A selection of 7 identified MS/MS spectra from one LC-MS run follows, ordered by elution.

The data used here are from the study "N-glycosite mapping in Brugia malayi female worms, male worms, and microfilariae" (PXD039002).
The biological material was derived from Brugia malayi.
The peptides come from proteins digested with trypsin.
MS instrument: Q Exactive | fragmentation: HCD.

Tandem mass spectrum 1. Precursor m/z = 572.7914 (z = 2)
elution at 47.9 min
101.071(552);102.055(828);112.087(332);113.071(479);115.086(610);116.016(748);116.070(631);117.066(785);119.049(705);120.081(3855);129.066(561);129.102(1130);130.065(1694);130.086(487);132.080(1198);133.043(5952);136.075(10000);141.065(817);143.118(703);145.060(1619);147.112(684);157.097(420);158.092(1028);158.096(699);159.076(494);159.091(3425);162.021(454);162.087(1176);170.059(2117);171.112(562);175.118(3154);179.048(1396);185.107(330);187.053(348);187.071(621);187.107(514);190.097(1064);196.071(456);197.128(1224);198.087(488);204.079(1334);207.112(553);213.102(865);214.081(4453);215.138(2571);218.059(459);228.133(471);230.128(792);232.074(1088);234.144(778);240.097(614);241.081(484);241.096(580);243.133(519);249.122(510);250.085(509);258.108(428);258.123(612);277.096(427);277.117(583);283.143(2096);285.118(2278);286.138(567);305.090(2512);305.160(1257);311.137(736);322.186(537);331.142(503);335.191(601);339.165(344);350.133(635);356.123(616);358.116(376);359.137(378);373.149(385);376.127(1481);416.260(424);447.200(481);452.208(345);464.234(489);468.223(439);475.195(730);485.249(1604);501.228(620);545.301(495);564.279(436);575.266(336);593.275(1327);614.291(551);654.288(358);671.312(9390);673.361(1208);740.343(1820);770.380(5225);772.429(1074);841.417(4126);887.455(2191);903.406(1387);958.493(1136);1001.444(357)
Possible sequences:
1) WADVQEQIR, probability 90%
Peak annotations: 101.071 -> Imm-Q, 102.055 -> Imm-E, 112.087 -> Imm-R-NH3, 158.092 -> y1-NH3, 159.091 -> Imm-W, 175.118 -> y1, 230.128 -> a2, 258.123 -> b2, 373.149 -> b3, 416.260 -> y3, 545.301 -> y4, 564.279 -> precursor-NH3(2+), 673.361 -> y5, 772.429 -> y6, 887.455 -> y7, 958.493 -> y8

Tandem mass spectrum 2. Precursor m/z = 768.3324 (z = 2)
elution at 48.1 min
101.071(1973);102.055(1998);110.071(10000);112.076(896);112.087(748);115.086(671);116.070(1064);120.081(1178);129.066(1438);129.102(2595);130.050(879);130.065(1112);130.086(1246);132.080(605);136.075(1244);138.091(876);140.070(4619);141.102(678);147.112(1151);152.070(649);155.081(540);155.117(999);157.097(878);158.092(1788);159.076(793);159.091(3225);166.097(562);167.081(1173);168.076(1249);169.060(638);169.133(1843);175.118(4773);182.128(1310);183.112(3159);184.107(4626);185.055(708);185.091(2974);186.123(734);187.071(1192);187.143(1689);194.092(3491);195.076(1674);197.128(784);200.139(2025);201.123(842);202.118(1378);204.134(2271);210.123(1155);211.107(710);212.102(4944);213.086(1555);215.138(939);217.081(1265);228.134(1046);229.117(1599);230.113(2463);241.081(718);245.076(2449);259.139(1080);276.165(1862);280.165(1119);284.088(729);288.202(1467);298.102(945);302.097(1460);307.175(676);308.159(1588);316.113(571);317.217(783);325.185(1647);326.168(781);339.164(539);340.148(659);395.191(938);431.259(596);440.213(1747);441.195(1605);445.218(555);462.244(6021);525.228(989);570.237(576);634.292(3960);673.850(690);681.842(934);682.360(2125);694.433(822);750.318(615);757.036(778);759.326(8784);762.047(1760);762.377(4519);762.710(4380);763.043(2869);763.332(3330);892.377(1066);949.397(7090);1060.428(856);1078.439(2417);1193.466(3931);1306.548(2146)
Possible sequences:
1) QTIDEGEEGDWTR, probability 99%
Peak annotations: 101.071 -> a1, 102.055 -> Imm-E, 112.087 -> Imm-R-NH3, 158.092 -> y1-NH3, 159.091 -> Imm-W, 175.118 -> y1, 202.118 -> a2, 212.102 -> b2-H2O, 213.086 -> b2-NH3, 230.113 -> b2, 259.139 -> y2-NH3, 276.165 -> y2, 284.088 -> internal DEG-H2O, 298.102 -> internal EGE-H2O, 302.097 -> internal DEG, 316.113 -> internal EGE, 325.185 -> b3-H2O, 326.168 -> b3-NH3, 440.213 -> b4-H2O, 441.195 -> b4-NH3, 445.218 -> y3-NH3, 462.244 -> y3, 570.237 -> b5-NH3, 634.292 -> y5, 759.326 -> precursor-H2O(2+), 763.332 -> y6, 892.377 -> y7, 949.397 -> y8, 1060.428 -> y9-H2O, 1078.439 -> y9, 1193.466 -> y10, 1306.548 -> y11

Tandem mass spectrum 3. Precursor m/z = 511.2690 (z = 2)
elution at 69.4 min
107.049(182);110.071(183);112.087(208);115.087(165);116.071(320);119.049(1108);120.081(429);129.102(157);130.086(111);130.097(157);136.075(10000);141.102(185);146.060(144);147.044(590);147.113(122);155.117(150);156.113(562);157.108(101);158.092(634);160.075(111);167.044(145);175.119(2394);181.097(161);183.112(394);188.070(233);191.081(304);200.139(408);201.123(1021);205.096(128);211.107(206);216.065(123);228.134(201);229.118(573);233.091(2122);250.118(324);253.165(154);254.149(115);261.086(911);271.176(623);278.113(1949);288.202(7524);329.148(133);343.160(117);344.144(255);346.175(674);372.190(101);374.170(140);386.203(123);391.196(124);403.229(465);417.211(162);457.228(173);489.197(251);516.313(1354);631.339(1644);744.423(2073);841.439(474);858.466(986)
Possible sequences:
1) YNLDLDIR, probability 99%
Peak annotations: 112.087 -> Imm-R-NH3, 136.075 -> Imm-Y, 157.108 -> y1-H2O, 158.092 -> y1-NH3, 175.119 -> y1, 200.139 -> internal NL-CO, 201.123 -> internal LD-CO, 228.134 -> internal NL, 229.118 -> internal LD, 250.118 -> a2, 261.086 -> b2-NH3, 271.176 -> y2-NH3, 278.113 -> b2, 288.202 -> y2, 343.160 -> internal NLD, 344.144 -> internal DLD, 374.170 -> b3-NH3, 386.203 -> y3-NH3, 391.196 -> b3, 403.229 -> y3, 457.228 -> internal LDLD, 489.197 -> b4-NH3, 516.313 -> y4, 631.339 -> y5, 744.423 -> y6, 841.439 -> y7-NH3, 858.466 -> y7

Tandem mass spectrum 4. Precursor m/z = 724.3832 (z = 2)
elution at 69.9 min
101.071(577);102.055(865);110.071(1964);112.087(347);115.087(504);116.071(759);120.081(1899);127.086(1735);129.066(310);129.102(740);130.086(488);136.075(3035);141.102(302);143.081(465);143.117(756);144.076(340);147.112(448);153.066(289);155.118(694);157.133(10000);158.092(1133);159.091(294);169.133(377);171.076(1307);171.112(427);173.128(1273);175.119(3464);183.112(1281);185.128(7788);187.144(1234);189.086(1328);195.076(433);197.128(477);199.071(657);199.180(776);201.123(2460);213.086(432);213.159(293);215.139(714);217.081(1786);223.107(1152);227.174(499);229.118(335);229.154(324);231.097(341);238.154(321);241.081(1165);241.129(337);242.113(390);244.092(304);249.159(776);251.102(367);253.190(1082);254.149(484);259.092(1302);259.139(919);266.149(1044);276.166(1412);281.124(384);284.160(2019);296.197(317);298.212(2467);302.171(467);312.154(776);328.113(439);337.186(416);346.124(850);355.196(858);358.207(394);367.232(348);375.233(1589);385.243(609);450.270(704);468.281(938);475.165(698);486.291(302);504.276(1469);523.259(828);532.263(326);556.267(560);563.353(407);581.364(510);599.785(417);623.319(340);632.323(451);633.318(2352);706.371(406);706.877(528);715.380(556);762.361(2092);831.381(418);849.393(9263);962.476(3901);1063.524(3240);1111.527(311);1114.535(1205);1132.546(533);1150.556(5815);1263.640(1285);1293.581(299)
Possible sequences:
1) ALLSTLSEEEVTR, probability 99%
Peak annotations: 102.055 -> Imm-E, 112.087 -> Imm-R-NH3, 157.133 -> a2, 158.092 -> y1-NH3, 171.076 -> internal ST-H2O, 173.128 -> internal LS-CO, 175.119 -> y1, 183.112 -> internal LS-H2O, 185.128 -> b2, 187.144 -> internal TL-CO, 189.086 -> internal ST, 197.128 -> internal TL-H2O, 199.071 -> internal SE-H2O, 199.180 -> internal LL-CO, 201.123 -> internal LS, 215.139 -> internal TL, 217.081 -> internal SE, 227.174 -> internal LL, 229.118 -> internal EV, 231.097 -> internal EE-CO, 241.081 -> internal EE-H2O, 259.092 -> internal EE, 259.139 -> y2-NH3, 276.166 -> y2, 284.160 -> internal LST-H2O, 298.212 -> b3, 302.171 -> internal LST, 328.113 -> internal SEE-H2O, 346.124 -> internal SEE, 358.207 -> y3-NH3, 367.232 -> b4-H2O, 375.233 -> y3, 385.243 -> b4, 468.281 -> b5-H2O, 475.165 -> internal SEEE, 486.291 -> b5, 504.276 -> y4, 523.259 -> y9-H2O(2+), 532.263 -> y9(2+), 581.364 -> b6-H2O, 623.319 -> y11-H2O(2+), 632.323 -> y11(2+), 633.318 -> y5, 715.380 -> precursor-H2O(2+), 762.361 -> y6, 831.381 -> y7-H2O, 849.393 -> y7, 962.476 -> y8, 1063.524 -> y9, 1132.546 -> y10-H2O, 1150.556 -> y10, 1263.640 -> y11

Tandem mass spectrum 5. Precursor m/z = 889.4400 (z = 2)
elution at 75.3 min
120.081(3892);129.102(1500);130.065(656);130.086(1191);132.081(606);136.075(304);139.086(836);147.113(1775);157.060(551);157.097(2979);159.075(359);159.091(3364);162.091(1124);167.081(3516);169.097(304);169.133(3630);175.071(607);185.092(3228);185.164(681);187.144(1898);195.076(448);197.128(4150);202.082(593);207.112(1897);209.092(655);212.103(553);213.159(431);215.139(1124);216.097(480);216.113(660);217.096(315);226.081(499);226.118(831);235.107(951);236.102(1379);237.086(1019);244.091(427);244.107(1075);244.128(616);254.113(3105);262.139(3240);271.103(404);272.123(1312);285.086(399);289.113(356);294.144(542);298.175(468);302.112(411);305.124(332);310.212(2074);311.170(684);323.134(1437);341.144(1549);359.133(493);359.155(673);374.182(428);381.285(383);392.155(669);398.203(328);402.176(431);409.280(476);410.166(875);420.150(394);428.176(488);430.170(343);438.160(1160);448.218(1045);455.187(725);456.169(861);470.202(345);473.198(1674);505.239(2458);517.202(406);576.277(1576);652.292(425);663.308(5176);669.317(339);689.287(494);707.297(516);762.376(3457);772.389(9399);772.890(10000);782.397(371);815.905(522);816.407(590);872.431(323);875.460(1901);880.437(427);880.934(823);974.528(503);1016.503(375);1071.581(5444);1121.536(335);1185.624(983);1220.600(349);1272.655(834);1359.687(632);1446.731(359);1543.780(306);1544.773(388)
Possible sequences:
1) FSPSSSNPVIVSAGWDK, probability 99%
Peak annotations: 120.081 -> Imm-F, 129.102 -> y1-H2O, 130.086 -> y1-NH3, 147.113 -> y1, 157.060 -> internal SS-H2O, 157.097 -> internal SP-CO, 159.075 -> internal SA, 159.091 -> Imm-W, 167.081 -> internal SP-H2O, 169.133 -> internal PV-CO, 175.071 -> internal SS, 185.092 -> internal SP, 185.164 -> internal VI-CO, 197.128 -> internal PV, 202.082 -> internal SN, 207.112 -> a2, 212.103 -> internal NP, 213.159 -> internal VI, 216.097 -> internal SAG, 216.113 -> internal GW-CO, 217.096 -> b2-H2O, 235.107 -> b2, 244.107 -> internal GW, 244.128 -> y2-H2O, 254.113 -> internal SPS-H2O, 262.139 -> y2, 271.103 -> internal SSN-H2O, 272.123 -> internal SPS, 289.113 -> internal SSN, 302.112 -> internal WD, 310.212 -> internal PVI, 311.170 -> internal NPV, 359.133 -> internal GWD, 359.155 -> internal SPSS, 398.203 -> internal SNPV, 402.176 -> internal SAGW, 409.280 -> internal PVIV, 430.170 -> internal AGWD, 448.218 -> y3, 473.198 -> internal PSSSN, 505.239 -> y4, 576.277 -> y5, 663.308 -> y6, 689.287 -> b7-H2O, 707.297 -> b7, 762.376 -> y7, 772.389 -> y15(2+), 772.890 -> y15(2+) 13C, 815.905 -> y16(2+), 816.407 -> y16(2+) 13C, 875.460 -> y8, 880.437 -> precursor-H2O(2+), 880.934 -> precursor-NH3(2+), 974.528 -> y9, 1016.503 -> b10, 1071.581 -> y10, 1185.624 -> y11, 1272.655 -> y12, 1359.687 -> y13, 1446.731 -> y14, 1543.780 -> y15, 1544.773 -> y15 13C

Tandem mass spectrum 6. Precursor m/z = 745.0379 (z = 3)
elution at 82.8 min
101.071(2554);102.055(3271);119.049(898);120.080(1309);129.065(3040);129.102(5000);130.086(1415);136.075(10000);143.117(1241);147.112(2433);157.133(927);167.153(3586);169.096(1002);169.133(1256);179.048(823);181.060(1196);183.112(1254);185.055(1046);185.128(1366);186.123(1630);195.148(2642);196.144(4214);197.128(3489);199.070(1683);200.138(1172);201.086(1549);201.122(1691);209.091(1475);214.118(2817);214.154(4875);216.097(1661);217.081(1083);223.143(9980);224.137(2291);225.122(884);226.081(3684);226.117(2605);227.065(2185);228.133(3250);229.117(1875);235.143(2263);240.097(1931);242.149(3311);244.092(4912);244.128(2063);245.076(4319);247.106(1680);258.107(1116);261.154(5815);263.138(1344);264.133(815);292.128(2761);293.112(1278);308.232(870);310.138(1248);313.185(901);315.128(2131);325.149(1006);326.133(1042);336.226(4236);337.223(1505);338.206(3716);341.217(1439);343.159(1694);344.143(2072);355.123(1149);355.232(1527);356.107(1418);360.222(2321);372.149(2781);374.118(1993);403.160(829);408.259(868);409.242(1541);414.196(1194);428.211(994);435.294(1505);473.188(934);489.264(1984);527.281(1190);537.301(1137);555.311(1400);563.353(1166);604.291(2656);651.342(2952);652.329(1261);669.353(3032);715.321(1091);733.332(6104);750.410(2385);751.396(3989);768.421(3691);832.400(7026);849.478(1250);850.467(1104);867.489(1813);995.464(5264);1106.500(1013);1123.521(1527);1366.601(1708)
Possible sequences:
1) QILAENVVNEQYVEDEVNK, probability 99%
Peak annotations: 101.071 -> a1, 102.055 -> Imm-E, 129.102 -> y1-H2O, 130.086 -> y1-NH3, 136.075 -> Imm-Y, 147.112 -> y1, 157.133 -> internal LA-CO, 185.128 -> internal LA, 186.123 -> internal NV-CO, 201.086 -> internal AE, 201.122 -> internal VE-CO, 214.118 -> internal NV, 214.154 -> a2, 216.097 -> internal EN-CO, 217.081 -> internal ED-CO, 224.137 -> b2-H2O, 225.122 -> b2-NH3, 226.081 -> internal EN-H2O, 227.065 -> internal ED-H2O, 229.117 -> internal VE, 235.143 -> internal YV-CO, 240.097 -> internal EQ-H2O, 242.149 -> b2, 244.092 -> internal EN, 244.128 -> y2-NH3, 245.076 -> internal ED, 258.107 -> internal EQ, 261.154 -> y2, 263.138 -> internal YV, 264.133 -> internal QY-CO, 292.128 -> internal QY, 313.185 -> internal NVV, 315.128 -> internal AEN, 325.149 -> internal ENV-H2O, 326.133 -> internal VED-H2O, 337.223 -> b3-H2O, 338.206 -> b3-NH3, 343.159 -> internal ENV, 344.143 -> internal VED, 355.232 -> b3, 356.107 -> internal EDE-H2O, 360.222 -> y3, 372.149 -> internal NEQ, 374.118 -> internal EDE, 408.259 -> b4-H2O, 409.242 -> b4-NH3, 414.196 -> internal AENV, 428.211 -> internal LAEN, 473.188 -> internal VEDE, 489.264 -> y4, 537.301 -> b5-H2O, 555.311 -> b5, 604.291 -> y5, 651.342 -> b6-H2O, 652.329 -> b6-NH3, 669.353 -> b6, 715.321 -> y6-H2O, 733.332 -> y6, 750.410 -> b7-H2O, 751.396 -> b7-NH3, 768.421 -> b7, 832.400 -> y7, 849.478 -> b8-H2O, 850.467 -> b8-NH3, 867.489 -> b8, 995.464 -> y8, 1106.500 -> y9-NH3, 1123.521 -> y9, 1366.601 -> y11

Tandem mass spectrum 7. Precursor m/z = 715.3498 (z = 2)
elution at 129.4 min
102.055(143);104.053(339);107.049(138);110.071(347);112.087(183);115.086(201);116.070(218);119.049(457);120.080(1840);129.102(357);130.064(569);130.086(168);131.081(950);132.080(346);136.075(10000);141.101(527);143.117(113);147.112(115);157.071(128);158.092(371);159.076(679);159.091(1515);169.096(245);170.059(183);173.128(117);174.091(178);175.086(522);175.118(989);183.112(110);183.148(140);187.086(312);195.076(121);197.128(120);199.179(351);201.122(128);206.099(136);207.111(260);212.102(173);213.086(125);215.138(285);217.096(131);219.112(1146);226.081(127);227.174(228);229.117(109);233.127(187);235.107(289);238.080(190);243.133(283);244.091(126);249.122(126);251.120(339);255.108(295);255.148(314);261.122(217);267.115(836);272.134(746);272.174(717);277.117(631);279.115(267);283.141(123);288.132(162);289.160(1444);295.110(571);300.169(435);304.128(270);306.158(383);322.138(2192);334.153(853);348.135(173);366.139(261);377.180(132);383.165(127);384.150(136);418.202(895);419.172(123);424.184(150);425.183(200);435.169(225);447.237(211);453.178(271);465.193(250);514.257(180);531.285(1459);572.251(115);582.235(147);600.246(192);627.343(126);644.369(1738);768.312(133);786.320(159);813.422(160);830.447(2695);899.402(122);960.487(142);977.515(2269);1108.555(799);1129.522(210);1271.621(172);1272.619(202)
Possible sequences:
1) SAYMFWLLENR, probability 99%
Peak annotations: 102.055 -> Imm-E, 104.053 -> Imm-M, 112.087 -> Imm-R-NH3, 120.080 -> Imm-F, 131.081 -> a2, 136.075 -> Imm-Y, 158.092 -> y1-NH3, 159.076 -> b2, 159.091 -> Imm-W, 175.118 -> y1, 199.179 -> internal LL-CO, 207.111 -> internal AY-CO, 215.138 -> internal LE-CO, 226.081 -> internal EN-H2O, 227.174 -> internal LL, 235.107 -> internal AY, 243.133 -> internal LE, 244.091 -> internal EN, 251.120 -> internal MF-CO, 267.115 -> internal YM-CO, 272.134 -> y2-NH3, 272.174 -> internal WL-CO, 279.115 -> internal MF, 289.160 -> y2, 295.110 -> internal YM, 300.169 -> internal WL, 304.128 -> b3-H2O, 306.158 -> internal FW-CO, 322.138 -> b3, 334.153 -> internal FW, 418.202 -> y3, 425.183 -> a4, 435.169 -> b4-H2O, 447.237 -> internal FWL, 453.178 -> b4, 465.193 -> internal MFW, 514.257 -> y4-NH3, 531.285 -> y4, 572.251 -> a5, 582.235 -> b5-H2O, 600.246 -> b5, 627.343 -> y5-NH3, 644.369 -> y5, 768.312 -> b6-H2O, 786.320 -> b6, 813.422 -> y6-NH3, 830.447 -> y6, 899.402 -> b7, 960.487 -> y7-NH3, 977.515 -> y7, 1108.555 -> y8, 1271.621 -> y9, 1272.619 -> y9 13C